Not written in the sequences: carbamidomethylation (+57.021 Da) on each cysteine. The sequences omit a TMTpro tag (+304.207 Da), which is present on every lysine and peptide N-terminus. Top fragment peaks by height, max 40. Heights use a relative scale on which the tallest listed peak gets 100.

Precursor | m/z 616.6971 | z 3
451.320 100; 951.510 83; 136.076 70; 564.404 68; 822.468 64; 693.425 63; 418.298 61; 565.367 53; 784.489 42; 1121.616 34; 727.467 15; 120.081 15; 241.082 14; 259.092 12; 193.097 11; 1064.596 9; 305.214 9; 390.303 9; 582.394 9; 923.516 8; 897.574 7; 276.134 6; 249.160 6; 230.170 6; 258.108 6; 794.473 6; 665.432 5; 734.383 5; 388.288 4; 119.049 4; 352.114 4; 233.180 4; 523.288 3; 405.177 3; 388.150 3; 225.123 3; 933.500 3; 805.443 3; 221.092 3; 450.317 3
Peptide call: IFQEELGYLK, probability 99%
Modified residues: only the fixed ones
Calculated mass: 1847.0690 Da
Explained intensity: 94%
Bonds covered: 9 of 9
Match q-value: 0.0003
Protein's organism: Python bivittatus
Measured neutral mass: 1847.069 Da
Order not shown by the fragments: none
Peak identities:
imm(F) 120.081
imm(Y) 136.076
internal-GY-CO 193.097
internal-GY 221.092
internal-EE-H2O 241.082
internal-QE 258.108
internal-EE 259.092
internal-FQ 276.134
cleaved tag 305.214
a(1) 390.303
internal-FQE 405.177
b(1) 418.298
y(1) 451.320
y(2) 564.404
b(2) 565.367
a(3) 665.432
b(3) 693.425
y(3) 727.467
y(4) 784.489
a(4) 794.473
b(4)-NH3 805.443
b(4) 822.468
y(5) 897.574
a(5) 923.516
b(5)-H2O 933.500
b(5) 951.510
b(6) 1064.596
b(7) 1121.616

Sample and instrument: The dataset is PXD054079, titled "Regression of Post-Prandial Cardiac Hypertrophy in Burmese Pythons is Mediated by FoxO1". This sample is of Python bivittatus origin. The digest was prepared with trypsin. Spectra were acquired on Q Exactive HF-X. Fragments with a clear isotope pattern were recalculated as singly charged ions.